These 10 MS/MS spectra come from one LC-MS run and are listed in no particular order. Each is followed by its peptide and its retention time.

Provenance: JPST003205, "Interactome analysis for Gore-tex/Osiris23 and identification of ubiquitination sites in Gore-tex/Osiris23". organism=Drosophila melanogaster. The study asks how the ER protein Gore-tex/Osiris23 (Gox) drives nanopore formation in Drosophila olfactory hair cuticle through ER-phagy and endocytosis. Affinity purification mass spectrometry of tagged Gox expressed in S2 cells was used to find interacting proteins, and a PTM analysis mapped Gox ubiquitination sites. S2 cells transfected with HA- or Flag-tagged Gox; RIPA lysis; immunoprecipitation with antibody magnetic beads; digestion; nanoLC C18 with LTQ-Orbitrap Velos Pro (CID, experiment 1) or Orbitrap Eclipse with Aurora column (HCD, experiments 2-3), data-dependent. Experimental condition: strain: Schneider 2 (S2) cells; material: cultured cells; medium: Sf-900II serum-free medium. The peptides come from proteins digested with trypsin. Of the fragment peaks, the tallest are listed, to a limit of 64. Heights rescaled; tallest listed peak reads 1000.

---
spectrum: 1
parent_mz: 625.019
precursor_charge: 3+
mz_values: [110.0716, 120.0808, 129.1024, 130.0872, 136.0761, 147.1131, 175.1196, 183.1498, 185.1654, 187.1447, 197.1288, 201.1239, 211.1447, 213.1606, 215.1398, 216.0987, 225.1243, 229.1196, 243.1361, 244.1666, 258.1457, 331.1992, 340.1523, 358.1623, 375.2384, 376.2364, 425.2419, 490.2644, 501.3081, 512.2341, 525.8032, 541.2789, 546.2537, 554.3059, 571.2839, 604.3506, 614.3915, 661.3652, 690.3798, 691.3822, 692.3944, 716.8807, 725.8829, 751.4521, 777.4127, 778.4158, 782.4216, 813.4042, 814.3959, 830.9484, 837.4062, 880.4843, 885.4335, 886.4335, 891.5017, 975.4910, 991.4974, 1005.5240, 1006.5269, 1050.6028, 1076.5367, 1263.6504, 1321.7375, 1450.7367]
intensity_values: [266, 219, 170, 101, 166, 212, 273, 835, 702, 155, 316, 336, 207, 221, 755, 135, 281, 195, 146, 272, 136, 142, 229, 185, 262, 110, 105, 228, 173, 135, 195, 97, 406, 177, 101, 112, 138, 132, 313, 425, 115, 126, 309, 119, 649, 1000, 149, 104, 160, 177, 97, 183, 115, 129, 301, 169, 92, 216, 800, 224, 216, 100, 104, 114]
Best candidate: IVPIEGDVGLEHLGISPK
Confidence: 99%
Not ruled out: none in contention
Peak assignments: y_1 (147.1131), y_2 (244.1666), y_3 (331.1992), y_5 (501.3081), y_6 (614.3915), y_7 (751.4521), y_10 (1050.6028), y_10 2+ (525.8032), y_13 2+ (661.3652), y_14 (1450.7367), y_14 2+ (725.8829), y_15 2+ (782.4216), y_16 2+ (830.9484), y_16 3+ (554.3059), b_2 (213.1606), b_9 (880.4843), y_1-H2O (129.1024), y_1-NH3 (130.0872), y_14-H2O 2+ (716.8807), a_2 (185.1654), internal GIS (258.1457), internal PIEGD (512.2341), H immonium (110.0716)
Probably mixed in: ELDLSSLDSIR/2 at m/z 624.33, with y_1 (175.1196), b_2 (243.1361), b_3 (358.1623), y_3 (375.2384), y_4 (490.2644), y_6 (690.3798), y_7 (777.4127), y_9 (1005.5240)
RT (min): 37.1

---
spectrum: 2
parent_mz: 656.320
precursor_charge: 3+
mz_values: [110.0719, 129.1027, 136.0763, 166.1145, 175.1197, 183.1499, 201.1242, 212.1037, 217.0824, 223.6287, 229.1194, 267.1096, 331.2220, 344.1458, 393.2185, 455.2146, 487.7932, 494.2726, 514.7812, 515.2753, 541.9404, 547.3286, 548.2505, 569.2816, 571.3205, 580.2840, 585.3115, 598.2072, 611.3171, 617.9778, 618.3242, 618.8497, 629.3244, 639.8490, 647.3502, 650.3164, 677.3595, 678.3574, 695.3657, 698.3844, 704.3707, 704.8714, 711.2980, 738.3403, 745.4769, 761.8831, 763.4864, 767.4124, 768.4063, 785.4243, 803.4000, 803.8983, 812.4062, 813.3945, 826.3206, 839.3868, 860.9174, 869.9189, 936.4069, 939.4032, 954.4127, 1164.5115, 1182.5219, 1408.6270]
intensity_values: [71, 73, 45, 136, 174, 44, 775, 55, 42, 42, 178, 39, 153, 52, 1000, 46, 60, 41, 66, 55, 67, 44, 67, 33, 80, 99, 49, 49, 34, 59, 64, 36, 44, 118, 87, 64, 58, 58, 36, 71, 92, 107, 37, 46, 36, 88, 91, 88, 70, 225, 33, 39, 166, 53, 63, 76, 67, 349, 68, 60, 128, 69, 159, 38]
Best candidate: DLDTDEHIKDPIEDRR
Confidence: 99%
Not ruled out: none in contention
Peak assignments: y_1 (175.1197), y_2 (331.2220), y_2 2+ (166.1145), y_3 2+ (223.6287), y_6 (785.4243), y_6 2+ (393.2185), y_8 2+ (514.7812), y_9 2+ (571.3205), y_10 2+ (639.8490), y_11 2+ (704.3707), y_12 2+ (761.8831), y_13 2+ (812.4062), y_13 3+ (541.9404), y_14 2+ (869.9189), y_14 3+ (580.2840), y_15 3+ (617.9778), b_2 (229.1194), b_3 (344.1458), b_7 (826.3206), b_8 (939.4032), b_10 (1182.5219), y_6-H2O (767.4124), y_6-NH3 (768.4063), y_11-H2O 2+ (695.3657), y_13-H2O 2+ (803.4000), y_13-NH3 2+ (803.8983), y_14-H2O 2+ (860.9174), b_10-H2O (1164.5115), a_2 (201.1242), prec-H2O 3+ (650.3164), internal DT (217.0824), internal EH (267.1096), internal DPIE (455.2146), internal HIKD (494.2726), internal PIEDR (611.3171), H immonium (110.0719), y_11 2+ M+1 (704.8714)
RT (min): 24.9

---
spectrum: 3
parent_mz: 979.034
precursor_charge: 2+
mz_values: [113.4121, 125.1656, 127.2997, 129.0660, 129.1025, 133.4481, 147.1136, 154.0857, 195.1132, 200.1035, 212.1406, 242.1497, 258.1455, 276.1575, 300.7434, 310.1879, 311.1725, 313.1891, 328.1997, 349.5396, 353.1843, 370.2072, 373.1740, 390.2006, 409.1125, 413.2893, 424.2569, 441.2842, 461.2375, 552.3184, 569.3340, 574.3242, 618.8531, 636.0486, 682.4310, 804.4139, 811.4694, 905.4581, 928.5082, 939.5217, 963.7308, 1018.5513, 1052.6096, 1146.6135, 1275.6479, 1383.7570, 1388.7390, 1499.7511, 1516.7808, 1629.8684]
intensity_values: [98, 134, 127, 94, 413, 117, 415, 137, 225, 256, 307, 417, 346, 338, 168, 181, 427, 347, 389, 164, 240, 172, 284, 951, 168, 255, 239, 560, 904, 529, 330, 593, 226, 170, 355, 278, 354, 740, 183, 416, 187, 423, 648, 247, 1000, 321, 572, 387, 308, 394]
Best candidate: KAQLQIEQLTTELANEK
Confidence: 99%
Not ruled out: none in contention
Peak assignments: y_1 (147.1136), y_2 (276.1575), y_3 (390.2006), y_4 (461.2375), y_5 (574.3242), y_7 (804.4139), y_8 (905.4581), y_9 (1018.5513), y_10 (1146.6135), y_11 (1275.6479), y_12 (1388.7390), y_13 (1516.7808), y_14 (1629.8684), b_3 (328.1997), b_4 (441.2842), b_5 (569.3340), b_6 (682.4310), b_7 (811.4694), b_8 (939.5217), b_9 (1052.6096), b_12 (1383.7570), y_1-H2O (129.1025), y_2-H2O (258.1455), y_3-NH3 (373.1740), y_13-NH3 (1499.7511), b_3-H2O (310.1879), b_3-NH3 (311.1725), b_4-NH3 (424.2569), b_5-NH3 (552.3184), b_11-H2O 2+ (618.8531), a_4 (413.2893), internal AQ (200.1035), internal QL (242.1497), internal AQL (313.1891), internal QLQ (370.2072)
RT (min): 36.3

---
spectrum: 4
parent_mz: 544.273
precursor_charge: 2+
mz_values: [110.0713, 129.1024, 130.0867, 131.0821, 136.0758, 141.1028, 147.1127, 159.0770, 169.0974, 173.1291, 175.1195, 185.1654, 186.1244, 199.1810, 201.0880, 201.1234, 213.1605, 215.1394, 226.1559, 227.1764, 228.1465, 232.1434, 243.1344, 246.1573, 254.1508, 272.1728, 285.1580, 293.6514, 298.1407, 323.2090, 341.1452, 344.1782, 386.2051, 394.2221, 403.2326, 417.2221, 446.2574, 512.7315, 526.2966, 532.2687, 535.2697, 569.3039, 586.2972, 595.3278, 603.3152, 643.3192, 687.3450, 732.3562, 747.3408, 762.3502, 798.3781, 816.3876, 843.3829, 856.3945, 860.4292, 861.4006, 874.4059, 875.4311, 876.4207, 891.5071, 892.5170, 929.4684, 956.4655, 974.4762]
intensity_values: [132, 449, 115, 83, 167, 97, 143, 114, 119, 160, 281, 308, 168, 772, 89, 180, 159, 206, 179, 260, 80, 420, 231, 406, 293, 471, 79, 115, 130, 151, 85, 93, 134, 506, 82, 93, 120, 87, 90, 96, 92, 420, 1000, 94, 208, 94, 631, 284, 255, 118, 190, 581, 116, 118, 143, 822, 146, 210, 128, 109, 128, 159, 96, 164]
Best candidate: ASLETPQDAR
Confidence: 99%
Not ruled out: none in contention
Peak assignments: y_1 (175.1195), y_2 (246.1573), y_5 (586.2972), y_5 2+ (293.6514), y_6 (687.3450), y_6 2+ (344.1782), y_7 (816.3876), y_8 (929.4684), b_2 (159.0770), y_2-H2O (228.1465), y_7-H2O (798.3781), b_3-H2O (254.1508), a_2 (131.0821), prec-H2O 2+ (535.2697), internal PQD (341.1452)
RT (min): 19.2

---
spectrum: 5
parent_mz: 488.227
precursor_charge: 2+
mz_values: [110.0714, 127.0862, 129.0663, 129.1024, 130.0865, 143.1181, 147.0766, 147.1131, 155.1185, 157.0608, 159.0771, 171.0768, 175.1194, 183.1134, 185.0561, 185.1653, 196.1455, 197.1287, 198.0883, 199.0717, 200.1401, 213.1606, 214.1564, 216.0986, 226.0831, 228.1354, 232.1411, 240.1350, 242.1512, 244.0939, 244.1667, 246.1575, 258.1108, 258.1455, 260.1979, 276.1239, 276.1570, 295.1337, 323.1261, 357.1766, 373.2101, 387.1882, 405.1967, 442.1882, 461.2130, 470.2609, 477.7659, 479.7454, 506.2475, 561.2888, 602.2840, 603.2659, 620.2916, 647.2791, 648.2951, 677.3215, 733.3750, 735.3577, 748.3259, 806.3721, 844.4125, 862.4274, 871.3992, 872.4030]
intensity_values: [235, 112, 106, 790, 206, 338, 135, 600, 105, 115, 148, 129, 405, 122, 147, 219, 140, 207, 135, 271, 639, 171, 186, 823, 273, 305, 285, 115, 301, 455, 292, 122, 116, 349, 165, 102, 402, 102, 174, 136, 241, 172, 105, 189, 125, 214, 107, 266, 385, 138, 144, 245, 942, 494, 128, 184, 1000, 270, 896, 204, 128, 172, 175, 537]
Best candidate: NLTGENDGR
Confidence: 99%
Not ruled out: none in contention
Peak assignments: y_1 (175.1194), y_2 (232.1411), y_4 (461.2130), y_6 (647.2791), y_7 (748.3259), b_2 (228.1354), a_2 (200.1401)
RT (min): 13.7

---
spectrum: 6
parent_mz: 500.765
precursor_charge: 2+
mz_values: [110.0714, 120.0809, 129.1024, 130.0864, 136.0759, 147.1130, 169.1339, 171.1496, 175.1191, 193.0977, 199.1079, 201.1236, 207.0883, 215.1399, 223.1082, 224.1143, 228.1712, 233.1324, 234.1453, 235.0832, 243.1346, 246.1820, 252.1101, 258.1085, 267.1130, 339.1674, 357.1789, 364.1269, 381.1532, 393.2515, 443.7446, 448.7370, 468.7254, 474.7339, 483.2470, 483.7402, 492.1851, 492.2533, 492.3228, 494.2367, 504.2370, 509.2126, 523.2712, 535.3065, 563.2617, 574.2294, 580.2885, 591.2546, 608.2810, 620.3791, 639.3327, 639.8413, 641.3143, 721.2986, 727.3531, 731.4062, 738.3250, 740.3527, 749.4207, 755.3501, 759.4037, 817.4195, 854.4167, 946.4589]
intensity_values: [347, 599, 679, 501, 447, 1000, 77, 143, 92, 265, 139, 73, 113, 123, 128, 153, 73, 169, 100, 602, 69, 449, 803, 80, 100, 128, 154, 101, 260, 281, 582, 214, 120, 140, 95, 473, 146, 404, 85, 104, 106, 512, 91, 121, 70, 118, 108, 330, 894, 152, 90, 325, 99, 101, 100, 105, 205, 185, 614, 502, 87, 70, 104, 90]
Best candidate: NHEQVFVK
Confidence: 99%
Not ruled out: none in contention
Peak assignments: y_1 (147.1130), y_2 (246.1820), y_3 (393.2515), y_4 (492.3228), y_5 (620.3791), y_6 (749.4207), y_7 2+ (443.7446), b_2 (252.1101), b_3 (381.1532), b_4 (509.2126), b_5 (608.2810), b_6 (755.3501), b_7 (854.4167), y_1-H2O (129.1024), y_1-NH3 (130.0864), y_2-H2O (228.1712), y_6-H2O (731.4062), b_2-NH3 (235.0832), b_3-NH3 (364.1269), b_4-NH3 (492.1851), b_5-NH3 (591.2546), b_6-NH3 (738.3250), a_2 (224.1143), a_5 (580.2885), a_6 (727.3531), prec-NH3 2+ (492.2533), internal EQ (258.1085), internal EQV-H2O (339.1674), internal EQV (357.1789), internal HEQV (494.2367), H immonium (110.0714), F immonium (120.0809)
RT (min): 18.9

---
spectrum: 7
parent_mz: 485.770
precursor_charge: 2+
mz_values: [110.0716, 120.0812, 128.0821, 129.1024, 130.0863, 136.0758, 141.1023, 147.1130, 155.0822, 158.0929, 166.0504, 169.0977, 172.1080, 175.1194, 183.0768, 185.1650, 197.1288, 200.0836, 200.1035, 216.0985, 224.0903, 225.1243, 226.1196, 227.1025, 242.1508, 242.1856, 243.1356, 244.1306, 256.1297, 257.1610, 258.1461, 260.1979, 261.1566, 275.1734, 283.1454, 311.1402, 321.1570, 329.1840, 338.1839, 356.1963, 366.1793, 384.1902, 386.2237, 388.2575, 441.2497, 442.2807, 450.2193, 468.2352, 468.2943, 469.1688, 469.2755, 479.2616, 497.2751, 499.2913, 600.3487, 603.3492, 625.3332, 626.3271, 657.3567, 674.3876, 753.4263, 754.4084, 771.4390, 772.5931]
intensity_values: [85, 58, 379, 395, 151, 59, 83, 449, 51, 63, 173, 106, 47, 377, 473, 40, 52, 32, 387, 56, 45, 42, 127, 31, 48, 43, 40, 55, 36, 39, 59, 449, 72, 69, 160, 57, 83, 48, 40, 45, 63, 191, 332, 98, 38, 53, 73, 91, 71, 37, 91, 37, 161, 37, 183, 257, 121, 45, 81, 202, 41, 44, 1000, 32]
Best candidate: AQPASQLQK
Confidence: 99%
Not ruled out: none in contention
Peak assignments: y_1 (147.1130), y_2 (275.1734), y_3 (388.2575), y_5 (603.3492), y_6 (674.3876), y_7 (771.4390), y_7 2+ (386.2237), b_2 (200.1035), y_1-H2O (129.1024), y_1-NH3 (130.0863), y_2-H2O (257.1610), y_2-NH3 (258.1461), y_4-NH3 (499.2913), y_6-NH3 (657.3567), y_6-NH3 2+ (329.1840), y_7-H2O (753.4263), y_7-NH3 (754.4084), y_8-H2O 2+ (441.2497), b_2-NH3 (183.0768), a_2 (172.1080), internal PA-CO (141.1023), internal PA (169.0977), internal SQ (216.0985), internal QP (226.1196), internal QL (242.1508), internal PAS (256.1297), internal QPAS (384.1902), internal PASQL (497.2751), internal PASQLQ (625.3332)
RT (min): 15.2

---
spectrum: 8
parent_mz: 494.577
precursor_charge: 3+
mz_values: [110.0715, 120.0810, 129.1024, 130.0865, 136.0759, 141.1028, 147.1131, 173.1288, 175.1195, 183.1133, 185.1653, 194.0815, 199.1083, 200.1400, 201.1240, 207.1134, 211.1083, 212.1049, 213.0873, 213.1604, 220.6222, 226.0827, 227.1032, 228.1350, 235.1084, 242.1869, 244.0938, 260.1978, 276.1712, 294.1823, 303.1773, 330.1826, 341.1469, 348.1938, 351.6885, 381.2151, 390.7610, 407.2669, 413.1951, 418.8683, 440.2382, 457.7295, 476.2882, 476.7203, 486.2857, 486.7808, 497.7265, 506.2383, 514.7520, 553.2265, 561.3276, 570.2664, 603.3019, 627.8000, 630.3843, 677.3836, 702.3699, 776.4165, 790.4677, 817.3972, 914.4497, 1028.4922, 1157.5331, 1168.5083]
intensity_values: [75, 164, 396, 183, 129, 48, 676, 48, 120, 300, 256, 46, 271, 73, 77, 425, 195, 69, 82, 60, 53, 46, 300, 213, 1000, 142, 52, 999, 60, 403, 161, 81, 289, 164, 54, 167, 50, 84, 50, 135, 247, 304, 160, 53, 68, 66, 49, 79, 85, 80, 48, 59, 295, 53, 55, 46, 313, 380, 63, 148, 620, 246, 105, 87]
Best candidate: LNPENPDVYHQR
Confidence: 99%
Not ruled out: none in contention
Peak assignments: y_1 (175.1195), y_2 (303.1773), y_3 (440.2382), y_3 2+ (220.6222), y_4 (603.3019), y_5 (702.3699), y_5 2+ (351.6885), y_6 (817.3972), y_7 (914.4497), y_7 2+ (457.7295), y_8 (1028.4922), y_8 2+ (514.7520), y_9 (1157.5331), y_10 2+ (627.8000), y_10 3+ (418.8683), b_2 (228.1350), y_8-NH3 2+ (506.2383), y_9-H2O 2+ (570.2664), b_2-NH3 (211.1083), a_2 (200.1400), internal NPE (341.1469), internal PENPD (553.2265), H immonium (110.0715), Y immonium (136.0759)
RT (min): 21.6

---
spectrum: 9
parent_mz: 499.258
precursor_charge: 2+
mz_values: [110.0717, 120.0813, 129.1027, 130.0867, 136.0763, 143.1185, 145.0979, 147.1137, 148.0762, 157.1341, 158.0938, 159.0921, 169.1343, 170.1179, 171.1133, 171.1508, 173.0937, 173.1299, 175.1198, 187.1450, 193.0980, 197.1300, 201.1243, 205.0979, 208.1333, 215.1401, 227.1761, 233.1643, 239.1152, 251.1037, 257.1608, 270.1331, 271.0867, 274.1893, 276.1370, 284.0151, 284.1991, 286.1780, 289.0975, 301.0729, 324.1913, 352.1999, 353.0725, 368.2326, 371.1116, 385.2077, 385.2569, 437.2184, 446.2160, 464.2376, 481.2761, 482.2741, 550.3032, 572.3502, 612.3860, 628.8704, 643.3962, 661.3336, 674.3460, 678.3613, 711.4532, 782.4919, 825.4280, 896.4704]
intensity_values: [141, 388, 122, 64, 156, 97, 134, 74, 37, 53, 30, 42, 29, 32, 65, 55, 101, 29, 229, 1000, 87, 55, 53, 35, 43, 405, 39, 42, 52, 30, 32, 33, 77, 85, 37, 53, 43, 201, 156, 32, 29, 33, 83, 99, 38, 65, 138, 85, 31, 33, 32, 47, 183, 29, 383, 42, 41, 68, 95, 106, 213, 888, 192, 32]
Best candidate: TAFQLFDR
Confidence: 99%
Not ruled out: none in contention
Peak assignments: y_1 (175.1198), y_3 (437.2184), y_4 (550.3032), y_5 (678.3613), y_6 (825.4280), y_7 (896.4704), b_2 (173.0937), y_1-NH3 (158.0938), y_5-NH3 (661.3336), a_2 (145.0979), F immonium (120.0813)
RT (min): 35.8

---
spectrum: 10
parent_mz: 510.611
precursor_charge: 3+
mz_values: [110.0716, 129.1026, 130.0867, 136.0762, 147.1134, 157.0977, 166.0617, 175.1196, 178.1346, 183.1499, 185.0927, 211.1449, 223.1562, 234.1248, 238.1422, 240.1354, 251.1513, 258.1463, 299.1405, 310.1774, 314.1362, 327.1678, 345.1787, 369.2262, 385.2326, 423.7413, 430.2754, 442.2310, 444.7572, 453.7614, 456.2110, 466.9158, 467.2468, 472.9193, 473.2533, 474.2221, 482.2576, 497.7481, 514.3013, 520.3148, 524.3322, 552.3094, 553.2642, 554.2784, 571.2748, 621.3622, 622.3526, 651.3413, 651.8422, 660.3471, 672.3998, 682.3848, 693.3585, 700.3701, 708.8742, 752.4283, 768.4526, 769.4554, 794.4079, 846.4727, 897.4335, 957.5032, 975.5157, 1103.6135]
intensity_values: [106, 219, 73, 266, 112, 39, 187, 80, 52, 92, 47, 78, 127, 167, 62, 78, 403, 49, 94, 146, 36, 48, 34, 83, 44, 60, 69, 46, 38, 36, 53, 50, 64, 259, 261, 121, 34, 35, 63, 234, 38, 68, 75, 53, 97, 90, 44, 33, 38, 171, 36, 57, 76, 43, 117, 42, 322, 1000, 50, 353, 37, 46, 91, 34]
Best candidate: LPSEKEPQTPLYK
Confidence: 99%
Not ruled out: none in contention
Peak assignments: y_1 (147.1134), y_2 (310.1774), y_4 (520.3148), y_5 (621.3622), y_7 (846.4727), y_7 2+ (423.7413), y_8 (975.5157), y_9 (1103.6135), y_9 2+ (552.3094), y_11 2+ (660.3471), y_12 2+ (708.8742), y_12 3+ (472.9193), b_2 (211.1449), y_1-H2O (129.1026), y_1-NH3 (130.0867), y_8-H2O (957.5032), y_11-H2O 2+ (651.3413), a_2 (183.1499), internal PSE (314.1362), internal PQT (327.1678), internal SEK (345.1787), internal PSEK (442.2310), internal EPQT (456.2110), internal SEKE (474.2221), internal PSEKE (571.2748), internal PQTPLY (700.3701), Y immonium (136.0762), y_12 3+ M+1 (473.2533), y_11-H2O 2+ M+1 (651.8422)
RT (min): 25.0